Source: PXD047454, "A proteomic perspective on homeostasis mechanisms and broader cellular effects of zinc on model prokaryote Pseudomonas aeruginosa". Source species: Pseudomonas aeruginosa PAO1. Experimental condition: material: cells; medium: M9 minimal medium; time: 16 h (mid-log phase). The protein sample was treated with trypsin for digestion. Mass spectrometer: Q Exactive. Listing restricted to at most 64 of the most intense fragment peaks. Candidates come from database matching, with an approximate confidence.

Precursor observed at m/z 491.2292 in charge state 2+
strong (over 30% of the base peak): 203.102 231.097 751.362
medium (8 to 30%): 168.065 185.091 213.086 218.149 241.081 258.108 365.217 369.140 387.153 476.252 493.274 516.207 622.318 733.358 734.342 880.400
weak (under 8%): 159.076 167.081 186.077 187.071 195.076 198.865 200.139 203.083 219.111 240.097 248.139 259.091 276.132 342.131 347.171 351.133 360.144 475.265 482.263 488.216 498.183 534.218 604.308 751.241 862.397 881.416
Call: TEEEQFAK
Estimated confidence: almost certain, 99%
Alternatives: none in contention
Modifications: none
Molecular formula: C42H64N10O17
Calculated mass: 980.4451 Da
Mass error: -1.3 ppm
Share of listed intensity explained: 75%
Bonds covered: 6 of 7
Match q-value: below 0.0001
Protein: Alanine--tRNA ligase (alaS, Q9I553)
Location: 360-367
Organism: Pseudomonas aeruginosa
Measured neutral mass: 980.444 Da
Ions assigned:
218.149 y2+
365.217 y3+
493.274 y4+
622.318 y5+
751.362 y6+
880.400 y7+
231.097 b2+
360.144 b3+
200.139 y2-H2O+
475.265 y4-H2O+
476.252 y4-NH3+
604.308 y5-H2O+
733.358 y6-H2O+
734.342 y6-NH3+
862.397 y7-H2O+
213.086 b2-H2O+
342.131 b3-H2O+
203.102 a2+
219.111 int FA
240.097 int EQ-H2O
241.081 int EE-H2O
248.139 int QF-CO
258.108 int EQ
259.091 int EE
276.132 int QF
347.171 int QFA
534.218 int EEQF